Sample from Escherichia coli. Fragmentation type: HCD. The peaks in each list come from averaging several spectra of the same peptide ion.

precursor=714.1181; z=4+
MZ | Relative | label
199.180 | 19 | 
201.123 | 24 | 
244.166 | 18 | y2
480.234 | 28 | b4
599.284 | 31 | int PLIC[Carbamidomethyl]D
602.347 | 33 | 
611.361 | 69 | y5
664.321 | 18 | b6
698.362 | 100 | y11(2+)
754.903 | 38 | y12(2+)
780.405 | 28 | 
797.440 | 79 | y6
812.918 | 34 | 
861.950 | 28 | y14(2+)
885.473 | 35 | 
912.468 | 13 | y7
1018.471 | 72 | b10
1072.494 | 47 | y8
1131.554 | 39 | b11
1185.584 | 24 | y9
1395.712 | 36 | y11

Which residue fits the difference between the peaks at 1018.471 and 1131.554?
Gap of 113.083 observed, consistent with residue mass 113.084 for leucine or isoleucine (L/I).

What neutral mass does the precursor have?
2852.443 Da, found by subtracting 1.00728 from the m/z and multiplying the difference by 4.

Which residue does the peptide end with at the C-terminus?
Lysine, symbol K.

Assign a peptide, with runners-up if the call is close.
VWGHPSPAEGLVDLPLIC[Carbamidomethyl]DWPNRPK
Confidence in the match: 99%
Other contenders: none in contention

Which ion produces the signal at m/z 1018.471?
m/z 1018.471 is b10: the first 10 residues (VWGHPSPAEG), charge 1+.